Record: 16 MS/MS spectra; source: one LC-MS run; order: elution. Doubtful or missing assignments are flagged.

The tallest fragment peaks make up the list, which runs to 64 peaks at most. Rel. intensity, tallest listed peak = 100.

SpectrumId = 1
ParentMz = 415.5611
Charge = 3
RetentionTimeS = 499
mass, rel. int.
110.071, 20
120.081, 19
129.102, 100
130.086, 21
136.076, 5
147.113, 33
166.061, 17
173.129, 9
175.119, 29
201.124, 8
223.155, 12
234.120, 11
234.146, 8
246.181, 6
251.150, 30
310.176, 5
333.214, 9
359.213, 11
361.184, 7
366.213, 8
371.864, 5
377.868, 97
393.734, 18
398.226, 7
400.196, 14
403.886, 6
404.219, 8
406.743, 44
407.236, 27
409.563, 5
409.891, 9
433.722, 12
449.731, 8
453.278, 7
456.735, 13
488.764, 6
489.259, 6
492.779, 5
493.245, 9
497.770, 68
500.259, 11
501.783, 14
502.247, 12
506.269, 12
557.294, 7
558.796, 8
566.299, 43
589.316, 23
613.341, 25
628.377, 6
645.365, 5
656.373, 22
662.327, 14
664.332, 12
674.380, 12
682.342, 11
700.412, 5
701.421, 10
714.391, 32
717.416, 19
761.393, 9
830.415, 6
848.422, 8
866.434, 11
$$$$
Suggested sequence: LHKDRFDVSK
Match confidence: 90%
Peak identities:
mz,ion
110.071,Imm-H
120.081,Imm-F
129.102,y1-18
130.086,y1-17
147.113,y1
223.155,a2
234.146,y2
251.150,b2
333.214,y3
377.868,y9^3+
409.563,prec-18^3+
409.891,prec-17^3+
433.722,y7^2+
456.735,b7^2+
488.764,y8-18^2+
489.259,y8-17^2+
497.770,y8^2+
506.269,b8^2+
557.294,y9-18^2+
566.299,y9^2+
848.422,y7-18
866.434,y7

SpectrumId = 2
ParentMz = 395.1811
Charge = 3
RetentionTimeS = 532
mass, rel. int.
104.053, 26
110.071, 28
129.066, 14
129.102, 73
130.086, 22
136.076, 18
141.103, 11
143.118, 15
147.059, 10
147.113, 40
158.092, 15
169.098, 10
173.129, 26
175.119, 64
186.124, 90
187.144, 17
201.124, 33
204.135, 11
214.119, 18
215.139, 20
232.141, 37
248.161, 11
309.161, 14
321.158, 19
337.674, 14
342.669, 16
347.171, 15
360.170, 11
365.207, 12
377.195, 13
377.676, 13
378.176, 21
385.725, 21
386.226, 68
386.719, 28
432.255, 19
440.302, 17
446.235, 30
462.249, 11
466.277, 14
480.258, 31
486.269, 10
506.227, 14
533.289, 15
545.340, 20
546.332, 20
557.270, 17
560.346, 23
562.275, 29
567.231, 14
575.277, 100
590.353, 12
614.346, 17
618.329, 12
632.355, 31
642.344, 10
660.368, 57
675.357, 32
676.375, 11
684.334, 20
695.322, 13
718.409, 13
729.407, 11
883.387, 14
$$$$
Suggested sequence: KATGAGMMDC[+71.0371]K
Match confidence: 90%
Peak identities:
mz,ion
104.053,Imm-M
129.102,y1-18
130.086,y1-17
147.113,y1
309.161,b7^2+
321.158,y2
486.269,b6
567.231,y4

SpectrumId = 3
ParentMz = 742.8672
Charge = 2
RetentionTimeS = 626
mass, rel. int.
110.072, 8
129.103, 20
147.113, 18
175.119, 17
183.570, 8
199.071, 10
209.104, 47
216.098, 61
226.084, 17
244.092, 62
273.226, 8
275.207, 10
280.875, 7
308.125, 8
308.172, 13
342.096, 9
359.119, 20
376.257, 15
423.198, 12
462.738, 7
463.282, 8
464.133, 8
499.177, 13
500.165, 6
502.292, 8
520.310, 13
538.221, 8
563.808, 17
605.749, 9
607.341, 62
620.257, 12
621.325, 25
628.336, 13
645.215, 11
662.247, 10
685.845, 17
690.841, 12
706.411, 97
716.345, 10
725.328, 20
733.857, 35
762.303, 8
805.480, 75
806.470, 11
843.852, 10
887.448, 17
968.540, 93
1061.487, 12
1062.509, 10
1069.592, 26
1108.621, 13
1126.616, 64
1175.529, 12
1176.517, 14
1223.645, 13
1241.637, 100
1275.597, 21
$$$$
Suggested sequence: NEDGTYVVSGSTKK
Match confidence: 99%
Peak identities:
mz,ion
129.103,y1-18
147.113,y1
216.098,a2
226.084,b2-18
244.092,b2
275.207,y2
342.096,b3-17
359.119,b3
376.257,y3
463.282,y4
499.177,b5-18
500.165,b5-17
502.292,y5-18
520.310,y5
563.808,y11^2+
607.341,y6
621.325,y12^2+
662.247,b6-18
685.845,y13^2+
706.411,y7
733.857,prec-18^2+
762.303,b7-17
805.480,y8
968.540,y9
1069.592,y10
1108.621,y11-18
1126.616,y11
1223.645,y12-18
1241.637,y12

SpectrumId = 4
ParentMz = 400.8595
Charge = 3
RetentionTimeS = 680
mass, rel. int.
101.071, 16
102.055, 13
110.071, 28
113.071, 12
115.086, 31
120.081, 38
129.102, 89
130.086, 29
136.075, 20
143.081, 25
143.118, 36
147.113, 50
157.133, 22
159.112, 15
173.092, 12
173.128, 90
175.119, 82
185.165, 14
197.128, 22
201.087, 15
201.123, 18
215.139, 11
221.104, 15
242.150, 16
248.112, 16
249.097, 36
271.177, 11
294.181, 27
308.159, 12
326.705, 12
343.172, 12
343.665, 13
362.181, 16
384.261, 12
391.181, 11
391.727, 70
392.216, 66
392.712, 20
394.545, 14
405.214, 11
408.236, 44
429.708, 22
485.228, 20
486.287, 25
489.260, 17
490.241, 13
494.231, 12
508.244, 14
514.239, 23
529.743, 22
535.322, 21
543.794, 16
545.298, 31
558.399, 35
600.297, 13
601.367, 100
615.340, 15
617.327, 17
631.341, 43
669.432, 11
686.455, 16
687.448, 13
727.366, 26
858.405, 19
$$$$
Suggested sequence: AAAEMGC[+71.0371]HAIR
Match confidence: 90%
Peak identities:
mz,ion
102.055,Imm-E
110.071,Imm-H
115.086,a2
143.081,b2
175.119,y1
271.177,y2-17
429.708,y7^2+
485.228,y8-18^2+
494.231,y8^2+
529.743,y9^2+
727.366,y6
858.405,y7

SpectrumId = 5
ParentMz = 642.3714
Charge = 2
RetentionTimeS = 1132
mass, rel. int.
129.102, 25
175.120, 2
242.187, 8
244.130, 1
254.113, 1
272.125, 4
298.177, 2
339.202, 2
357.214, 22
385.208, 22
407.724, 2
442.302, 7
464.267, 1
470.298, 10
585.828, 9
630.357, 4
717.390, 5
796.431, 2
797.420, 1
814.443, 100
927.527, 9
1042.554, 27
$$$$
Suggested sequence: IKDIPSPTGSIR
Match confidence: 99%
Peak identities:
mz,ion
175.120,y1
242.187,b2
244.130,int KD
298.177,int IPS
339.202,b3-18
357.214,b3
407.724,y8^2+
442.302,a4
464.267,y9^2+
470.298,b4
585.828,y11^2+
630.357,y6
717.390,y7
796.431,y8-18
797.420,y8-17
814.443,y8
927.527,y9
1042.554,y10

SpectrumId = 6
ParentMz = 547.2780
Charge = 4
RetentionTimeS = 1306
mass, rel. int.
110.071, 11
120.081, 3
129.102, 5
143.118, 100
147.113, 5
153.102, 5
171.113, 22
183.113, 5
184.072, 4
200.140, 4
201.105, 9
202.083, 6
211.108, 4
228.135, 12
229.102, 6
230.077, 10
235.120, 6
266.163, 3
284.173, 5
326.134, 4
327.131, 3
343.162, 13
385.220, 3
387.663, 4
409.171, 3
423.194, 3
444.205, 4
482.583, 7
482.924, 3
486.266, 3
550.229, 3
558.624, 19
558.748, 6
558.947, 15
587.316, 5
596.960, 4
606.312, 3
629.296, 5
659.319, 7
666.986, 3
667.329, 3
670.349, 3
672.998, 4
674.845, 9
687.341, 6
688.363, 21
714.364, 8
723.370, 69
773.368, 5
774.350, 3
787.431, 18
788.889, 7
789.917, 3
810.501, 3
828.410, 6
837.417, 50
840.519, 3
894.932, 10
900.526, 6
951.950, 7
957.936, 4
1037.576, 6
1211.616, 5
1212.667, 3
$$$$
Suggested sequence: GILNDPMPHC[+71.0371]HIVTTTTHK
Match confidence: 90%
Peak identities:
mz,ion
110.071,Imm-H
129.102,y1-18
143.118,a2
147.113,y1
153.102,b2-18
171.113,b2
200.140,int LN-28
201.105,int PM-28
202.083,int ND-28
228.135,int LN
229.102,int PM
230.077,int ND
235.120,int PH
266.163,y2-18
284.173,y2
327.131,int NDP
343.162,int LND
385.220,y3
482.583,y12^3+
486.266,y4
587.316,y5
596.960,y15^3+
606.312,y10^2+
670.349,y6-18
674.845,y11^2+
688.363,y6
714.364,y12-18^2+
723.370,y12^2+
787.431,y7
788.889,y13^2+
828.410,y14-18^2+
837.417,y14^2+
894.932,y15^2+
1037.576,y9
1211.616,y10

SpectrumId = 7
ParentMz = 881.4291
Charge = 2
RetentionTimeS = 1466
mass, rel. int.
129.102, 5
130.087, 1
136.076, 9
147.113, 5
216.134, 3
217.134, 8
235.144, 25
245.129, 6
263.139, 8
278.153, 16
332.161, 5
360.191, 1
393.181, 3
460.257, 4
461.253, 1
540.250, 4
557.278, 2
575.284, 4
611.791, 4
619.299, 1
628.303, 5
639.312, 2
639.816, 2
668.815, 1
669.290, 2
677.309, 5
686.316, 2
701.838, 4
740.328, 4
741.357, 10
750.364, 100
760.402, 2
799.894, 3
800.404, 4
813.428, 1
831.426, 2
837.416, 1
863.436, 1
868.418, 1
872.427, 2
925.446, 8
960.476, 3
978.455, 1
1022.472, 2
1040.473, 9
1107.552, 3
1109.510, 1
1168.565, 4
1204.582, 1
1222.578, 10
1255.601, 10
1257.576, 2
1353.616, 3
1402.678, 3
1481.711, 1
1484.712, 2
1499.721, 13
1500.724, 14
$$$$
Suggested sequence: YVPFSKDGKAEFDMK
Match confidence: 99%
Peak identities:
mz,ion
129.102,y1-18
130.087,y1-17
136.076,Imm-Y
147.113,y1
216.134,int SK
235.144,a2
245.129,b2-18
263.139,b2
278.153,y2
332.161,int PFS
360.191,b3
393.181,y3
460.257,int PFSK
540.250,y4
575.284,int PFSKD
619.299,y11-18^2+
628.303,y11^2+
669.290,y5
701.838,y12^2+
740.328,y6
741.357,y13-18^2+
750.364,y13^2+
799.894,y14^2+
837.416,b7
868.418,y7
872.427,prec-18^2+
925.446,y8
1022.472,y9-18
1040.473,y9
1168.565,y10
1255.601,y11
1402.678,y12
1481.711,y13-18
1484.712,b13
1499.721,y13
1500.724,y13 isotope

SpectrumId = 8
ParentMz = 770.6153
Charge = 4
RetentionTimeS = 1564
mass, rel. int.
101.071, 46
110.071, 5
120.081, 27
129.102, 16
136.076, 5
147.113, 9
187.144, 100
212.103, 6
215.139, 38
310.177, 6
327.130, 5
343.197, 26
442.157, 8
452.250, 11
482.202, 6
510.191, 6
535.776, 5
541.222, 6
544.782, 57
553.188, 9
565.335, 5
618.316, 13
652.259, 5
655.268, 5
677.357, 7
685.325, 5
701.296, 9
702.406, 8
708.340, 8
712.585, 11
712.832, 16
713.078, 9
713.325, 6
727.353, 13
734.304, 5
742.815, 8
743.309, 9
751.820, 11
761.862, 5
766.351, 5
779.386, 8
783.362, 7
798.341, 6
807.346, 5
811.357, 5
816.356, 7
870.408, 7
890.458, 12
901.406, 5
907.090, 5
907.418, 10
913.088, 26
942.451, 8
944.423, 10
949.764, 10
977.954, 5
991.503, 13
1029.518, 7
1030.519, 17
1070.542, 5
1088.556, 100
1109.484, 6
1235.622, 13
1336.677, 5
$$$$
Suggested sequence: TIQPNDDVNKSQSSNDTFPTGMHIAAYK
Match confidence: 99%
Peak identities:
mz,ion
101.071,Imm-Q
110.071,Imm-H
120.081,Imm-F
129.102,y1-18
136.076,Imm-Y
147.113,y1
187.144,a2
212.103,int PN
215.139,b2
310.177,y2
327.130,int PND
343.197,b3
442.157,int PNDD
452.250,y4
535.776,y10-18^2+
541.222,int PNDDV
544.782,y10^2+
565.335,y5
618.316,y11^2+
655.268,int PNDDVN
870.408,y16^2+
890.458,y8
913.088,y25^3+
977.954,y18^2+
991.503,y9
1070.542,y10-18
1088.556,y10
1235.622,y11
1336.677,y12

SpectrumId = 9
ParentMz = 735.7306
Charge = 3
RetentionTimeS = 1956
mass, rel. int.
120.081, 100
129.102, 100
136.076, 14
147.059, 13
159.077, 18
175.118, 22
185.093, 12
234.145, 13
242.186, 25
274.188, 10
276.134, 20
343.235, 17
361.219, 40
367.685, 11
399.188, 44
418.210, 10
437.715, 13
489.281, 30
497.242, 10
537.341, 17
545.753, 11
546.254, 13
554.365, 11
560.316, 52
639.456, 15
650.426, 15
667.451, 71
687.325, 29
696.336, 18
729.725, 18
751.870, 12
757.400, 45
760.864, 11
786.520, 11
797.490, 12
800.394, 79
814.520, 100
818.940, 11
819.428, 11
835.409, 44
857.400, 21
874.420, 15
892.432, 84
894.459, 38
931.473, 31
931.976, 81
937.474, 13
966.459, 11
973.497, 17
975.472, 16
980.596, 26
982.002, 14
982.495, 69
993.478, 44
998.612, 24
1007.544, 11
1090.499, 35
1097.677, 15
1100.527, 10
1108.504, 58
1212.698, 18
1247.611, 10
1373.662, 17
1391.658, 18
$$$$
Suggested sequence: KVVLNIFPSVDTGTC[+71.0371]AQSVR
Match confidence: 90%
Peak identities:
mz,ion
120.081,Imm-F
159.077,int TG
175.118,y1
185.093,int PS
274.188,y2
361.219,y3
367.685,y6^2+
399.188,int PSVD
418.210,y7^2+
437.715,y8-18^2+
489.281,y4
497.242,y9^2+
537.341,b5-17
545.753,y10-18^2+
546.254,y10-18^2+ isotope
554.365,b5
560.316,y5
639.456,a6
650.426,b6-17
667.451,b6
687.325,y13-18^2+
696.336,y13^2+
729.725,prec-18^3+
760.864,y14-18^2+
786.520,a7
797.490,b7-17
814.520,b7
835.409,y7
874.420,y8-18
892.432,y8
975.472,y9-18
980.596,b9-18
993.478,y9
998.612,b9
1090.499,y10-18
1097.677,b10
1108.504,y10
1212.698,b11
1373.662,y13-18
1391.658,y13

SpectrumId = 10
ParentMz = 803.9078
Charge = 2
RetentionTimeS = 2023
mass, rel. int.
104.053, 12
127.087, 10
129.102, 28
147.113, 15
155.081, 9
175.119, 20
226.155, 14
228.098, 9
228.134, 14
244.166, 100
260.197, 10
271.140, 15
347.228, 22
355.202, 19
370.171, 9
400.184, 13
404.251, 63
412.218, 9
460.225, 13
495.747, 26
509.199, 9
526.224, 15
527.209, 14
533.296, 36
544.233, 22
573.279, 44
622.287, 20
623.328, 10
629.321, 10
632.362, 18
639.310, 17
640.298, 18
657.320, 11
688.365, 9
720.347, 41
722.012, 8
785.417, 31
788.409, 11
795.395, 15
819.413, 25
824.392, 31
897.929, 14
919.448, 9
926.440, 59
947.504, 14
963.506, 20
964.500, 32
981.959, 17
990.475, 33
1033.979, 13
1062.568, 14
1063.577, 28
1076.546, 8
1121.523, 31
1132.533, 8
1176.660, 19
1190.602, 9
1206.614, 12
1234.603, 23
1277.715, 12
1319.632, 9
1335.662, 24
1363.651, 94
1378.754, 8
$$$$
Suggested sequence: RNEIFQMAMLEPK
Match confidence: 99%
Peak identities:
mz,ion
104.053,Imm-M
129.102,y1-18
147.113,y1
226.155,y2-18
244.166,y2
355.202,y3-18
460.225,b7^2+
495.747,b8^2+
688.365,y6
788.409,b6
795.395,prec-17^2+
819.413,y7
919.448,b7
990.475,b8
1076.546,y9-18
1121.523,b9
1190.602,y10-17
1206.614,a10
1234.603,b10
1319.632,y11-17
1335.662,a11
1363.651,b11

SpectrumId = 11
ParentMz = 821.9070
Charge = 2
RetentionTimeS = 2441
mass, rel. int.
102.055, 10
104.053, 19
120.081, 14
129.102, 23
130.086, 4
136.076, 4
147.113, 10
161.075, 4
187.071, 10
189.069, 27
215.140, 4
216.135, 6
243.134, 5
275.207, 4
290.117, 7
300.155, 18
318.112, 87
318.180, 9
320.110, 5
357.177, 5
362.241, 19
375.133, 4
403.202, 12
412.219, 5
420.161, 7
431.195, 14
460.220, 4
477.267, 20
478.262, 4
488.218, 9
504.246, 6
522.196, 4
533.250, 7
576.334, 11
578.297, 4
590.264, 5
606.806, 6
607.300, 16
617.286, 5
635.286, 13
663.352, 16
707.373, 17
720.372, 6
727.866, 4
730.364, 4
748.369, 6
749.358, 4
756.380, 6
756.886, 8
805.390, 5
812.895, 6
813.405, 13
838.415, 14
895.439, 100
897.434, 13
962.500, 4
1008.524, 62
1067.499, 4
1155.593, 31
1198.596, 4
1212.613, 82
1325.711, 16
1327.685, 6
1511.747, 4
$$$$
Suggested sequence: none found

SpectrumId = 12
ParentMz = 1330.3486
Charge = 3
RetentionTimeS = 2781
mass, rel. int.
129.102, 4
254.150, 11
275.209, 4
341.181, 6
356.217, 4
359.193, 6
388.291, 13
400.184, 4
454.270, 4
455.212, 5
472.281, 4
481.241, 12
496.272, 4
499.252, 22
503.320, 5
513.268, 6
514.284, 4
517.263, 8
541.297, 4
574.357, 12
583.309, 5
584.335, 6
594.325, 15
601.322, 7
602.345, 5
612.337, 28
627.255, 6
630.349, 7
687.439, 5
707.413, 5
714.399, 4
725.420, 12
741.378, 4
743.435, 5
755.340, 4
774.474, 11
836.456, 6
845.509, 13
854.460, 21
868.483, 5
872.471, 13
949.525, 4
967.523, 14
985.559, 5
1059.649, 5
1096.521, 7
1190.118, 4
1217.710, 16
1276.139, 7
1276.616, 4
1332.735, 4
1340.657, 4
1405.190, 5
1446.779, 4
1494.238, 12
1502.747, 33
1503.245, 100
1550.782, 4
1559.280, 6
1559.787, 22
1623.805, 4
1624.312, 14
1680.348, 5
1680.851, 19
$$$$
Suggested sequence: ATVSGTILEIPVEEGDQVIESNNFNDGTTIASIADLKK
Match confidence: 90%
Peak identities:
mz,ion
129.102,y1-18
254.150,b3-18
275.209,y2
341.181,b4-18
356.217,int ILE
359.193,b4
388.291,y3
400.184,int GDQV
455.212,int PVEE
499.252,b6-18
503.320,y4
517.263,b6
574.357,y5
612.337,b7-18
630.349,b7
687.439,y6
725.420,b8-18
743.435,b8
774.474,y7
845.509,y8
854.460,y16^2+
872.471,b9
985.559,b10
1059.649,y10
1217.710,y12
1332.735,y13
1446.779,y14
1494.238,y28-17^2+
1502.747,y28^2+
1503.245,y28^2+ isotope
1550.782,y29-17^2+
1559.280,y29^2+
1623.805,y30^2+
1624.312,y30^2+ isotope
1680.348,y31^2+
1680.851,y31^2+ isotope

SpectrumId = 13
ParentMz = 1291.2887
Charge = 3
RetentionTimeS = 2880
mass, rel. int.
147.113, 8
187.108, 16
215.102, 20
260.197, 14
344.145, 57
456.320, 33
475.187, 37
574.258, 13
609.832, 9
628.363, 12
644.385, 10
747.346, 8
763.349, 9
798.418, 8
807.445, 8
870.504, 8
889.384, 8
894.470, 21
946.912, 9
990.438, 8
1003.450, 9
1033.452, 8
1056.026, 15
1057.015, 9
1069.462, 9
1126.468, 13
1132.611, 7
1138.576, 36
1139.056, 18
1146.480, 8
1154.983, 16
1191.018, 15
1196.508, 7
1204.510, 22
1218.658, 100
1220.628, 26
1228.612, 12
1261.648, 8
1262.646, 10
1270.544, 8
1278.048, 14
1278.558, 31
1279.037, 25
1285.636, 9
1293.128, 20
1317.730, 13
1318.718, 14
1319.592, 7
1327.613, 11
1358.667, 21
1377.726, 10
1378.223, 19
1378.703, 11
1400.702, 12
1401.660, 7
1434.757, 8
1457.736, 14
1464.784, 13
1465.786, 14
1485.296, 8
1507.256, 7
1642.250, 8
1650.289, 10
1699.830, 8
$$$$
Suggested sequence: DVEMVNNSEADWHHIDIMDGVFVPNISYGMPVLK
Match confidence: 90%
Peak identities:
mz,ion
147.113,y1
187.108,a2
215.102,b2
260.197,y2
344.145,b3
456.320,y4
475.187,b4
574.258,b5
609.832,y11^2+
644.385,y6
807.445,y7
889.384,b8
894.470,y8
946.912,b16^2+
1003.450,b17^2+
1126.468,b19^2+
1146.480,b20-17^2+
1154.983,b20^2+
1204.510,b21^2+
1218.658,y11
1278.048,b22^2+
1278.558,b22^2+ isotope
1317.730,y12
1464.784,y13
1465.786,y13 isotope

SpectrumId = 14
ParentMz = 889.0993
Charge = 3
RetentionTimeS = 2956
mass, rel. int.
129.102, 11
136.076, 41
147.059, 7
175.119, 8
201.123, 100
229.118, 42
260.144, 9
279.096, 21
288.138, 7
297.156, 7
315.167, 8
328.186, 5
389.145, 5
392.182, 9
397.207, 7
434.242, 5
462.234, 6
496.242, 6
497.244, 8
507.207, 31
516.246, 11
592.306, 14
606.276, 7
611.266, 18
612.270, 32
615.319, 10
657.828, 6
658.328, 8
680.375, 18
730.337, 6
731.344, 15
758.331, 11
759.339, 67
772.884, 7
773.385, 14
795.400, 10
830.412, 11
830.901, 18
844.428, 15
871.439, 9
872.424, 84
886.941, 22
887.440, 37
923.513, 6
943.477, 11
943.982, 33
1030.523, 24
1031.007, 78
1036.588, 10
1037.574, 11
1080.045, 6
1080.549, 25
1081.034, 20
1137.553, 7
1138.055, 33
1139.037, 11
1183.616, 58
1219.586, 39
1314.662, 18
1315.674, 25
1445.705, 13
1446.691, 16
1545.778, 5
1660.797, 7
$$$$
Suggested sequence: DIYDVC[+71.0371]ILDVMMPYKDGYTLAR
Match confidence: 90%
Peak identities:
mz,ion
136.076,Imm-Y
175.119,y1
201.123,a2
229.118,b2
328.186,int LDV
392.182,b3
507.207,b4
516.246,int C[+71.0371]ILD
592.306,y10^2+
606.276,b5
657.828,y11^2+
658.328,y11^2+ isotope
680.375,y6
772.884,y13^2+
795.400,y7
830.412,y14^2+
886.941,y15^2+
887.440,y15^2+ isotope
923.513,y8
943.477,y16^2+
1030.523,y17^2+
1080.045,y18^2+
1137.553,y19^2+
1183.616,y10
1314.662,y11
1315.674,y11 isotope
1445.705,y12

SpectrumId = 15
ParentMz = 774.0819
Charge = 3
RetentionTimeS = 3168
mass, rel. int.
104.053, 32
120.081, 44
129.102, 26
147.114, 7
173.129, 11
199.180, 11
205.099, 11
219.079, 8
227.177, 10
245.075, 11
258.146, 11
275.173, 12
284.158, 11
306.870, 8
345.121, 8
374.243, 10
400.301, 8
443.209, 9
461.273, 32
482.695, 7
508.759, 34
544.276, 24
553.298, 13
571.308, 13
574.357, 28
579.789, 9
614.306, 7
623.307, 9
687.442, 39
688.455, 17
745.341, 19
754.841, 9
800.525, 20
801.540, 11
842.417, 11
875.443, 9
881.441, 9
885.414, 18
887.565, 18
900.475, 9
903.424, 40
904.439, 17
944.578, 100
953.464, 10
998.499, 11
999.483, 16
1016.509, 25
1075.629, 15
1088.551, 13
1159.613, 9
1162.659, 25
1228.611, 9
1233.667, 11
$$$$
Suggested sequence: SPVSTVC[+71.0371]TGLAASMGSILLSVGAK
Match confidence: 90%
Peak identities:
mz,ion
104.053,Imm-M
129.102,y1-18
147.114,y1
199.180,int IL-28
219.079,int SM
227.177,int IL
258.146,y3-17
275.173,y3
284.158,b3
374.243,y4
461.273,y5
553.298,b6-18
571.308,b6
574.357,y6
687.442,y7
745.341,b7
800.525,y8
885.414,b9-18
887.565,y9
903.424,b9
944.578,y10
998.499,b10-18
1016.509,b10
1075.629,y11
1162.659,y12
1233.667,y13

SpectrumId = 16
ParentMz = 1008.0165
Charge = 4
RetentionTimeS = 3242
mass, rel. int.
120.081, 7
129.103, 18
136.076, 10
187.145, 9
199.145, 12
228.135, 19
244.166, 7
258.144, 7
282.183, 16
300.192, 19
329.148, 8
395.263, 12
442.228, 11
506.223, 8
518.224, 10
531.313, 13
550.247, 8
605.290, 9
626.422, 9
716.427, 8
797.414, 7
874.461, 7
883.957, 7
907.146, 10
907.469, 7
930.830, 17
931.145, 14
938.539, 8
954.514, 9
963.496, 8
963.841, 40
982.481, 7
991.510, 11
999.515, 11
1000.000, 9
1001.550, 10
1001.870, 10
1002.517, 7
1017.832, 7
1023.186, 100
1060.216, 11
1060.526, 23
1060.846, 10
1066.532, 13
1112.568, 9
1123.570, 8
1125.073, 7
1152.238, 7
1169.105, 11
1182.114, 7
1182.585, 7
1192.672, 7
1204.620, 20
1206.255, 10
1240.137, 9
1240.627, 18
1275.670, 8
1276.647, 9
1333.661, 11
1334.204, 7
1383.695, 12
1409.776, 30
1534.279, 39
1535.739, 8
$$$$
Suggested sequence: VVTIYSGLEPGFTDAAAIVDEIQKEMEDYKGKPSTVK
Match confidence: 90%
Peak identities:
mz,ion
120.081,Imm-F
129.103,y1-18
136.076,Imm-Y
199.145,b2
258.144,int SGL
282.183,y8^3+
300.192,b3
329.148,int DAAA
395.263,b4-18
518.224,int PGFTD
531.313,y5
716.427,y7
1023.186,y28^3+
1112.568,y19^2+
1169.105,y20^2+
1204.620,y21^2+
1206.255,y33^3+
1240.137,y22^2+
1275.670,y23^2+
1383.695,y25^2+
1534.279,y28^2+

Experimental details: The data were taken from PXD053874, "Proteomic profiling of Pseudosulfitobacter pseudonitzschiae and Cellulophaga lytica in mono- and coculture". The study's record names Cellulophaga lytica and Pseudosulfitobacter pseudonitzschiae. The study examines how coculture on agar affects the proteomes of the marine bacteria Pseudosulfitobacter pseudonitzschiae SW and Cellulophaga lytica PlyA2, which interact through microbial hitchhiking. Monocultures of each strain and cocultures were grown on rich marine agar, with four biological replicate plates per condition, and analysed by label-free shotgun proteomics. Cells harvested from RMAR agar plates, lysed in SDS/DTT buffer by sonication, digested using protein aggregation capture on microparticles; nano-LC (nLC1000) Orbitrap Exploris 480 data-dependent MS/MS, label-free quantification with MaxQuant. Sample conditions: material: cells from agar colonies; medium: RMAR agar (1.2% agar). Proteolysis: trypsin. Fragmentation was carried out by HCD, with Orbitrap Exploris 480 as the instrument.